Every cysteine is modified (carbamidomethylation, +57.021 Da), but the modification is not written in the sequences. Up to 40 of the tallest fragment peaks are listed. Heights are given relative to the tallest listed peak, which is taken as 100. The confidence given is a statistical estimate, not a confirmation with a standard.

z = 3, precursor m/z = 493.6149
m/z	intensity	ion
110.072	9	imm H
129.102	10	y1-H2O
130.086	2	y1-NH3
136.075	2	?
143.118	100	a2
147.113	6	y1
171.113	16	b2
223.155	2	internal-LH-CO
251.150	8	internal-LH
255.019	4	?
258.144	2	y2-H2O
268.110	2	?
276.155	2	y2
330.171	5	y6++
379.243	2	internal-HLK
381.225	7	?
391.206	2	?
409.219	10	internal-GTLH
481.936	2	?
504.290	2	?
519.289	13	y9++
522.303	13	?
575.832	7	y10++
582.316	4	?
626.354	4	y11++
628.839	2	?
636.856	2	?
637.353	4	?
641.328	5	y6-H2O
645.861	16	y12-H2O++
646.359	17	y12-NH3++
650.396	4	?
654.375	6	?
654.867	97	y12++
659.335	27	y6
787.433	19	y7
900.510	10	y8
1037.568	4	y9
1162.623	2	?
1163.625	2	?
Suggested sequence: GIGTLHLKPTANQ(deam)K [95%]
Molecular formula: C65H111N19O20
Error: -1.6 ppm
Explained intensity: 87%
From protein: Nuclear pore complex protein Nup50 (NUP50, Q9UKX7)
Protein positions: 377-390
Organism: Homo sapiens
Neutral mass: 1477.823 Da
Stretches of unproven order: G1-I2, P9-N12

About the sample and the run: This one is from Homo sapiens. The proteins had been digested by trypsin. Ions fragmented via HCD.